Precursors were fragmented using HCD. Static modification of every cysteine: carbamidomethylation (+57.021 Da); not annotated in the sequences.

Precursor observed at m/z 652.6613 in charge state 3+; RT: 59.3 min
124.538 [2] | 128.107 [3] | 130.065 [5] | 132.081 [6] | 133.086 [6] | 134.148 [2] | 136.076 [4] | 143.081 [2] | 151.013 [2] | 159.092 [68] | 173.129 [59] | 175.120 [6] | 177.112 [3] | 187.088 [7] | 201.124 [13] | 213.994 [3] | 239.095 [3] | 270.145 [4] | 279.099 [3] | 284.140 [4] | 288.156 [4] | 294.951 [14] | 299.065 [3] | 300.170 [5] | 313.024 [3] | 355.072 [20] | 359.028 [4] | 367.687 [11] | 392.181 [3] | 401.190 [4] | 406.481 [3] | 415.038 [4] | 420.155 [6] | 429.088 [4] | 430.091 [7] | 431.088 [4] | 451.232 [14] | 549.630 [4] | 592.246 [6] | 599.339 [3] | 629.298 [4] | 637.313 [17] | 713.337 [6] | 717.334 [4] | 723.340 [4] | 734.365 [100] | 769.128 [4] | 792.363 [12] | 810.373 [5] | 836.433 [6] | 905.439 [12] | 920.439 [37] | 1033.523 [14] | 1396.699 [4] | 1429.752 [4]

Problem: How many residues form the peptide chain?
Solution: Length: 15 residues.

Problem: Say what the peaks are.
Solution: 175.120 y1+, 451.232 y3+, 637.313 y4+, 734.365 y5+, 367.687 y5++, 920.439 y6+, 1033.523 y7+, 201.124 b2+, 288.156 b3+, 810.373 b7+, 717.334 y5-NH3+, 270.145 b3-H2O+, 401.190 b4-H2O+, 629.298 b6-H2O+, 792.363 b7-H2O+, 905.439 b8-H2O+, 173.129 a2+, 279.099 internal-DY, 284.140 internal-WP, 300.170 internal-IW, 392.181 internal-IDY, 136.076 immonium Y, 159.092 immonium W

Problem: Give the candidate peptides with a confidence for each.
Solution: {"SISMIDYLIWPWFER": "near certain, 99%"}